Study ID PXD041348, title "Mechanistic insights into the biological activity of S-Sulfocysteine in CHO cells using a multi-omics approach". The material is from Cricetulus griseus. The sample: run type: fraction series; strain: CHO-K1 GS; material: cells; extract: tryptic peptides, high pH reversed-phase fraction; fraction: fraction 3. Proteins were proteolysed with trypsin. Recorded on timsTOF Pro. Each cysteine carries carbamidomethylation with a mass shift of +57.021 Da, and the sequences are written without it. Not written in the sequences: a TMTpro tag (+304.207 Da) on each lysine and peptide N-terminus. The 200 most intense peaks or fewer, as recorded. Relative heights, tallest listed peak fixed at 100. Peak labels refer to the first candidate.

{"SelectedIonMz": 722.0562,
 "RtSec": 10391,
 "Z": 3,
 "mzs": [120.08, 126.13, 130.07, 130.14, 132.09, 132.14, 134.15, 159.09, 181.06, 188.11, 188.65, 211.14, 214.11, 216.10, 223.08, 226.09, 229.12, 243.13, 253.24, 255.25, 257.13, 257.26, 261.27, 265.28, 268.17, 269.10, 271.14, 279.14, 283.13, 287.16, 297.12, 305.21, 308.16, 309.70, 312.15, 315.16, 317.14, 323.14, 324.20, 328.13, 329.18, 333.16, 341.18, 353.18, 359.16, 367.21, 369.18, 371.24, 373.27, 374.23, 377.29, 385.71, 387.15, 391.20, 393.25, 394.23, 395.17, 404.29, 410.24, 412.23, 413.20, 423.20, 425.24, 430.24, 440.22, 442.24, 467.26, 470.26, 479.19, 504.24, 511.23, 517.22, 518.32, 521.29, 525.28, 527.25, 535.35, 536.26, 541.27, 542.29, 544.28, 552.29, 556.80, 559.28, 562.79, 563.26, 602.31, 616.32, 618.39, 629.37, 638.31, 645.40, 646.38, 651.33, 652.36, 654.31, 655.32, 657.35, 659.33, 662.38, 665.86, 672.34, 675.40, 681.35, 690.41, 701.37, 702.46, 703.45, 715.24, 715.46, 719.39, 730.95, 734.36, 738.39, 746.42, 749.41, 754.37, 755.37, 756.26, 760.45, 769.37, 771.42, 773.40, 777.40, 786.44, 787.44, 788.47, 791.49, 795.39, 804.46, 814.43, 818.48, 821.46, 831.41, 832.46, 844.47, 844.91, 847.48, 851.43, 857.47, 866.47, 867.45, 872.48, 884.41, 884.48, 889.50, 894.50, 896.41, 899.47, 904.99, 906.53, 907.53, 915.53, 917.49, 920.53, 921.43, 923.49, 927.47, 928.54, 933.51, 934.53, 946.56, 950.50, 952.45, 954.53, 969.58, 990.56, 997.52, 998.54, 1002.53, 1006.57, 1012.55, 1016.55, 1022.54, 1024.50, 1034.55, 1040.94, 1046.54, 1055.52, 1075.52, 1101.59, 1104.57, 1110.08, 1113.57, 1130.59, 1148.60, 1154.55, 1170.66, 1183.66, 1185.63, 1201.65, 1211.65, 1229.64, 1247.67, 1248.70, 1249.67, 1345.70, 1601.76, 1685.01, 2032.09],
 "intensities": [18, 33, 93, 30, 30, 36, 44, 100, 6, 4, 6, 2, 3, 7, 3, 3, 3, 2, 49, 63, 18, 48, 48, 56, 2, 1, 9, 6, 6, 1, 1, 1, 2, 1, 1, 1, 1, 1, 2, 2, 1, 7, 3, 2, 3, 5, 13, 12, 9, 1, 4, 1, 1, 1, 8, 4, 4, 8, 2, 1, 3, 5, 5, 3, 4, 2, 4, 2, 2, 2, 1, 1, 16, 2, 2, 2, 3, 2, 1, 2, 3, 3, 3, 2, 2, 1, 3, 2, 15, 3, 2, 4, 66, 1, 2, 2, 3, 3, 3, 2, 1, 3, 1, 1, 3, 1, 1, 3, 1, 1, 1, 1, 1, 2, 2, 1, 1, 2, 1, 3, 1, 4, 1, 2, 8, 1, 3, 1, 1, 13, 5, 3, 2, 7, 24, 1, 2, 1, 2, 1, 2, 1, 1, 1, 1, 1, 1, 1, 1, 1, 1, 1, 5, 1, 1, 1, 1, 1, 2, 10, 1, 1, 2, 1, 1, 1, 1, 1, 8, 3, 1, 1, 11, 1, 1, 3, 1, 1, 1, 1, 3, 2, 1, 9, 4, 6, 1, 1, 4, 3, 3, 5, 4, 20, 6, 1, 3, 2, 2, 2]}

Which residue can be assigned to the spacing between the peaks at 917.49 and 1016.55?
The gap amounts to 99.06; the matching residue is valine (V) at residue mass 99.07.

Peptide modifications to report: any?
Negative.

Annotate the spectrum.
917.49 (y8) | 1016.55 (y9 +V) | 1130.59 (y10 +N) | 404.29 (b1 +V) | 518.32 (b2 +N) | 646.38 (b3 +Q) | 832.46 (b4 +W) | 933.51 (b5 +T) | 1034.55 (b6 +T) | 1148.60 (b7 +N) | 1247.67 (b8 +V) | 243.13 (y2-NH3) | 329.18 (y3-H2O) | 672.34 (y6-NH3) | 899.47 (y8-H2O) | 998.54 (y9-H2O) | 1113.57 (y10-NH3) | 1229.64 (b8-H2O) | 618.39 (a3) | 1006.57 (a6) | 315.16 (int. TNV) | 159.09 (W immonium) | 305.21 (cleaved tag) | 126.13 (reporter) | 130.14 (reporter) | 132.14 (reporter) | 134.15 (reporter)

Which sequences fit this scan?
  VNQWTTNVVEQTLSQL - almost certain

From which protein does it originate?
Dynein light chain Tctex-type 1 (Dynlt1, A0A061IGM0), residues 39 to 54 (shared; other genes: 1).